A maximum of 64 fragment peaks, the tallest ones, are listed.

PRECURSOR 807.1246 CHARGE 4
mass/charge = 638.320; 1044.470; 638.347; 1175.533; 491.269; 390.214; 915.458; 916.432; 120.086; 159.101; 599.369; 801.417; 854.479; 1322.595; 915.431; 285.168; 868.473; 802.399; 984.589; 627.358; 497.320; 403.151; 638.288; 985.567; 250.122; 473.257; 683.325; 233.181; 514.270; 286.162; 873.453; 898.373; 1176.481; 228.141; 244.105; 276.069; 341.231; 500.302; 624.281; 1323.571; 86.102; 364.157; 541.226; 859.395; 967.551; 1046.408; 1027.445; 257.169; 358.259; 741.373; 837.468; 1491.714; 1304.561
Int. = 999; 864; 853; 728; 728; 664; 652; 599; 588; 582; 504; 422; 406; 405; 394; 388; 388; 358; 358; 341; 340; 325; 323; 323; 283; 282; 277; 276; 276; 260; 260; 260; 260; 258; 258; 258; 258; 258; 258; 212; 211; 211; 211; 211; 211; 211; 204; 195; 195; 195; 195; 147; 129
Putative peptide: FLGNLVLNLWDC[Carbamidomethyl]GGQDTFMENYFTSQR
Confidence: very likely
Mass error: -0.1 ppm | Matched intensity: 32% | Cleavages seen: 7 of 26 | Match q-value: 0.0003
Peak assignments: 390.21 y3, 638.32 y5, 915.43 y7, 1044.47 y8, 1175.53 y9, 1322.60 y10, 984.59 b9, 285.17 y2-H2O, 1027.45 y8-NH3, 1304.56 y10-H2O, 627.36 b6-NH3, 854.48 b8-NH3, 967.55 b9-NH3

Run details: Species sampled: Homo sapiens. Proteins were proteolysed with trypsin. The instrument was TripleTOF 5600.